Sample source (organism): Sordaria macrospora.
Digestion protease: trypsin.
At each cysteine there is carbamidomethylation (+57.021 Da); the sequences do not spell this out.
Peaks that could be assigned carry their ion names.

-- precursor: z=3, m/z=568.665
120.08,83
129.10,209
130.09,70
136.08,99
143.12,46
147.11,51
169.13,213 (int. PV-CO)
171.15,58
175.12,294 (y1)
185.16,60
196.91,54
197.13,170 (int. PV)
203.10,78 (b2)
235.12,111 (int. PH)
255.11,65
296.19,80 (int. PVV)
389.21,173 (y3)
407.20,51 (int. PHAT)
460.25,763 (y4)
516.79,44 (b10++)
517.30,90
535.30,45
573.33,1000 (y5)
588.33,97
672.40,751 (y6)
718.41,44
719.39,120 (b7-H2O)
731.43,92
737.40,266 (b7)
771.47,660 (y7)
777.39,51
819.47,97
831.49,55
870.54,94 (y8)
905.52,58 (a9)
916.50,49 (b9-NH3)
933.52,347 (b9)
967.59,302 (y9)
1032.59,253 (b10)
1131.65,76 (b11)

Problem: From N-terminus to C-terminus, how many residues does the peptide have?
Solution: Its length is 16 residues.

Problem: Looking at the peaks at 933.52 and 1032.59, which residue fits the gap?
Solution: The residue matching the gap of 99.07 is valine (V), residue mass 99.07.

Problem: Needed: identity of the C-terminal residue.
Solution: R = arginine.

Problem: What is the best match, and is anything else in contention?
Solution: TTKPHATPVVVLAVDR - firm

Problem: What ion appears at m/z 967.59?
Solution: The m/z 967.59 peak is y9, meaning the last 9 residues (PVVVLAVDR), charge 1+.

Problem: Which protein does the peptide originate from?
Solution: U3 small nucleolar RNA-associated protein 13 C-terminal domain-containing protein (SMACR_03096, A0A8S8ZEH7), residues 107 to 122.

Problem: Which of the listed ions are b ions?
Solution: b2, b7, b9, b10 and b11.

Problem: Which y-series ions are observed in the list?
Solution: y1, y3, y4, y5, y6, y7, y8 and y9.